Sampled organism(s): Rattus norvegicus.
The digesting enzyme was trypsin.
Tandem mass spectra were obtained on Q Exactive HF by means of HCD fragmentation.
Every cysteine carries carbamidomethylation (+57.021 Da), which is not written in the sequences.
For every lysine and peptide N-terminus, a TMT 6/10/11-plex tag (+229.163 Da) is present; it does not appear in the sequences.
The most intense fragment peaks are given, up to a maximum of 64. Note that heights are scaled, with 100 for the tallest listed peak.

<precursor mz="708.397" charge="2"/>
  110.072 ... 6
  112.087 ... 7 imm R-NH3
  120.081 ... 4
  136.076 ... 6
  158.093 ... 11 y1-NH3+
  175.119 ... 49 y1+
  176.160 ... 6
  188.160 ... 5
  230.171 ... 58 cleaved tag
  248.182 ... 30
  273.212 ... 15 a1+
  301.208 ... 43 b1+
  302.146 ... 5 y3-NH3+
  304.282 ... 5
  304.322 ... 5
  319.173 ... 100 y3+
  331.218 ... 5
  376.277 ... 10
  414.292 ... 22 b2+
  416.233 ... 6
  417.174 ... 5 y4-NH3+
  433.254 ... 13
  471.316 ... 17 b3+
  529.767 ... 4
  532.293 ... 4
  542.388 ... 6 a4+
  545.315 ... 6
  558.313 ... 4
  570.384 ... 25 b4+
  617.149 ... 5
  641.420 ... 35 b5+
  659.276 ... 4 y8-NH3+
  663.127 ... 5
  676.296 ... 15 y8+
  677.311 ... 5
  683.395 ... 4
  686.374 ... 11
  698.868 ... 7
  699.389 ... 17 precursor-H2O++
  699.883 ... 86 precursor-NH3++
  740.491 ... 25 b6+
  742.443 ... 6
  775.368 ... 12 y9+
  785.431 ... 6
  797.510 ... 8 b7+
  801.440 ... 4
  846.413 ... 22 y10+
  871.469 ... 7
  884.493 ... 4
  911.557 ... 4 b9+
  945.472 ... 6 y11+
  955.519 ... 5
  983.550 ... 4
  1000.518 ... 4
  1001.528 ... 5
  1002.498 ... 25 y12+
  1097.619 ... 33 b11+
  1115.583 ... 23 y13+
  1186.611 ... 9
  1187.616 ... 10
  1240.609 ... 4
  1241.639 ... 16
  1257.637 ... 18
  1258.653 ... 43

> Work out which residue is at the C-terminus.
Arginine, i.e. R.

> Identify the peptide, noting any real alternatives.
ALGVAVGGGADGSR
Confidence in the match: 99%

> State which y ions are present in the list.
y1, y3, y8, y9, y10, y11, y12 and y13.

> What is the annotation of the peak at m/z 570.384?
The identity of the m/z 570.384 peak is b4+: the first 4 residues (ALGV), charge 1+.

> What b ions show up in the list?
b1, b2, b3, b4, b5, b6, b7, b9 and b11.